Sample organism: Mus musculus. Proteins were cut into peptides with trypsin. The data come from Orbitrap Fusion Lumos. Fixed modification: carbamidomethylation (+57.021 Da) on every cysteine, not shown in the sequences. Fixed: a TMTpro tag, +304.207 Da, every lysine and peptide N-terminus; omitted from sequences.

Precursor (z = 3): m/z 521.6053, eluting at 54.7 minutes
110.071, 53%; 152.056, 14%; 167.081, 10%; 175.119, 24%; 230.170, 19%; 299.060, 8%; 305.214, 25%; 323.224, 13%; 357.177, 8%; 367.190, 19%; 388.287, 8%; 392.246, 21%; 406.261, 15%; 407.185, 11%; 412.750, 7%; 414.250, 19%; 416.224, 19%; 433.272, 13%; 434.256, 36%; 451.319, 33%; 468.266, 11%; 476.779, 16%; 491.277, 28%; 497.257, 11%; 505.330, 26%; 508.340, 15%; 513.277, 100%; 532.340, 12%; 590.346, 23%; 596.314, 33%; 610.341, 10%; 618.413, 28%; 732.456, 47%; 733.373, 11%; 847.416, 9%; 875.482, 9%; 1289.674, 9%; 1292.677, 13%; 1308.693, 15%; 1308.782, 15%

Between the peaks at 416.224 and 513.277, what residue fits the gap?
A gap of 97.053 fits proline (P), residue mass 97.053.

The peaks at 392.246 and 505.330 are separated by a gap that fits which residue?
Taking the difference yields 113.084, in agreement with leucine or isoleucine (L/I), residue mass 113.084.

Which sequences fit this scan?
  SLLNHT(+79.97)PPSGR (fairly high, 90%)
  GEVVS(+79.97)PLANHR (very low, 5%)
The evidence is split between these peptides.

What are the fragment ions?
mz,ion
175.119,y1+
416.224,y4+
513.277,y5+
392.246,b1+
505.330,b2+
618.413,b3+
732.456,b4+
596.314,y6-H3PO4+
733.373,y7-H3PO4+
367.190,y7-H3PO4++
847.416,y8-H3PO4+
476.779,b6-H3PO4++
110.071,immonium H
305.214,cleaved tag

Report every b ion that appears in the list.
b1, b2, b3 and b4.

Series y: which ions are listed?
y1, y4 and y5.

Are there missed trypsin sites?
No missed cleavages.